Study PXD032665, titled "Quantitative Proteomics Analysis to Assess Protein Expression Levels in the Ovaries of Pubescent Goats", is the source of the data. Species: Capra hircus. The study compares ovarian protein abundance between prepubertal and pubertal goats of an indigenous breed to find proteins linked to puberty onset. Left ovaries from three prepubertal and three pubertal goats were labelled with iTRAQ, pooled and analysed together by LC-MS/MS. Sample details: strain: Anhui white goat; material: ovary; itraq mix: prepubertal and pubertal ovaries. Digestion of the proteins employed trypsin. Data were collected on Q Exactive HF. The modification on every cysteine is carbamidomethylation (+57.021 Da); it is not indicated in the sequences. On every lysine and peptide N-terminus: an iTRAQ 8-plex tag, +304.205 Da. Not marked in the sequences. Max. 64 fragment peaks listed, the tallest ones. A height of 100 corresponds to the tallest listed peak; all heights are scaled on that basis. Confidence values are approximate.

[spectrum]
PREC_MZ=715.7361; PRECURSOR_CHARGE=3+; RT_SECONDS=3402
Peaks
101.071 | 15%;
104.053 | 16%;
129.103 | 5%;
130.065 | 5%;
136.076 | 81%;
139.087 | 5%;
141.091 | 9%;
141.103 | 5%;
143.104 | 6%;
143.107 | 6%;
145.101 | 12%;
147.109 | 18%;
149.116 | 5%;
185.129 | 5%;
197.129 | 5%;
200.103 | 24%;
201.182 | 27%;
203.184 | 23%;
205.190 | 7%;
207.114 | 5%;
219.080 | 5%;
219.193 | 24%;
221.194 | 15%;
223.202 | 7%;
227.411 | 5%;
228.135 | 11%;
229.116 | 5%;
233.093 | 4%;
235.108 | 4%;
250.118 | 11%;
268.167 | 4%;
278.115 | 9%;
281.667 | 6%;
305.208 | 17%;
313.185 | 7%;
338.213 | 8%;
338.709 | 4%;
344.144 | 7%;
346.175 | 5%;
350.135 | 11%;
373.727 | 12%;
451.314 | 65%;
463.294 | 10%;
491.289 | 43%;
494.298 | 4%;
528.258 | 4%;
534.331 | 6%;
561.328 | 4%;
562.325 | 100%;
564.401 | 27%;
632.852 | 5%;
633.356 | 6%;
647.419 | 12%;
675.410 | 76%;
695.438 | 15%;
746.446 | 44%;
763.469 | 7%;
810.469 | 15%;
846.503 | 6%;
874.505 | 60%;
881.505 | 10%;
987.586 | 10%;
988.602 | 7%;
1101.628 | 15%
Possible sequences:
1. WAIAQLNYADMLK (almost certain)
Modified residues: only the fixed ones | Mass error: -2.3 ppm | Intensity explained: 68% | Order not shown by the fragments: none
Peaks accounted for:
451.31: y1
564.40: y2
695.44: y3
810.47: y4
881.51: y5
491.29: b1
562.33: b2
675.41: b3
746.45: b4
874.51: b5
987.59: b6
1101.63: b7
463.29: a1
534.33: a2
647.42: a3
846.50: a5
185.13: int AI
200.10: int AQ
228.14: int LN
235.11: int YA
313.19: int IAQ
350.14: int YAD
101.07: immonium Q
104.05: immonium M
136.08: immonium Y